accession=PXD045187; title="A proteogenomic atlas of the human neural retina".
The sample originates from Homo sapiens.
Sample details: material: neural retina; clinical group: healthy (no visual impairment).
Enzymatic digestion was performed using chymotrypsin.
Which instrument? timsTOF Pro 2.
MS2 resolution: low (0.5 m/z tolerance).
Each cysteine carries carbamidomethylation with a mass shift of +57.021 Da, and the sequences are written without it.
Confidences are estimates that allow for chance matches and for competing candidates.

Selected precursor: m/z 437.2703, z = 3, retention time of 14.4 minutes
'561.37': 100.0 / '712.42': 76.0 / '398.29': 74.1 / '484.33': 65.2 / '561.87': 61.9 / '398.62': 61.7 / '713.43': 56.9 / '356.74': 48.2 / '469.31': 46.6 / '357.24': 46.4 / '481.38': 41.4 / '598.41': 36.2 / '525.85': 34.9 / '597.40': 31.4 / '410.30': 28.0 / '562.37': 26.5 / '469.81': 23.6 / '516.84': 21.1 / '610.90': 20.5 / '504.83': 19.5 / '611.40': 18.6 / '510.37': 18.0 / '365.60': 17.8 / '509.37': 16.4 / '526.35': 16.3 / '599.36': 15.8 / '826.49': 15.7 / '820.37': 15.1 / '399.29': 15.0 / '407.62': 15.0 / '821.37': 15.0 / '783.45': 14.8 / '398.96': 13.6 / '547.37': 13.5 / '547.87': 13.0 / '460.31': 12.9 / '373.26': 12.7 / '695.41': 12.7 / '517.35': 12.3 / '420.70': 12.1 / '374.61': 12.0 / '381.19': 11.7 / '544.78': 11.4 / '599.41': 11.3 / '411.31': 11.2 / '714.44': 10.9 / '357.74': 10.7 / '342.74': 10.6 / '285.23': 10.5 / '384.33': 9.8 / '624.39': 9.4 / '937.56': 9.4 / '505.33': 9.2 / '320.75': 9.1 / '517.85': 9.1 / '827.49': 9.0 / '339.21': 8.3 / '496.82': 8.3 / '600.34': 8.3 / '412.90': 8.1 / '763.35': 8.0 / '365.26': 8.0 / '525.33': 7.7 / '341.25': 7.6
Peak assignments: 339.21 = b3-NH3, 356.74 = b6++, 373.26 = y4, 469.31 = b8++, 484.33 = b4, 525.85 = b9++, 561.37 = b10++, 597.40 = b5, 598.41 = y6, 599.36 = y6 13C, 610.90 = b11++ or y11-H2O++, 712.42 = b6, 826.49 = y8, 827.49 = y8 13C, 937.56 = b8
Putative peptide: ARQKLDPKIAVA (confident, 99%)
Modifications: none | Chemical formula: C58H104N18O16 | Mass error: +1.0 ppm | Bonds covered: 6 of 11 | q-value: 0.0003 | Source protein: Triosephosphate isomerase (TPI1, P60174) | Location: 52-63 | Termini: one end was not made by the enzyme | Residues the ladder does not order: A1-K4, P7-K8, V11-A12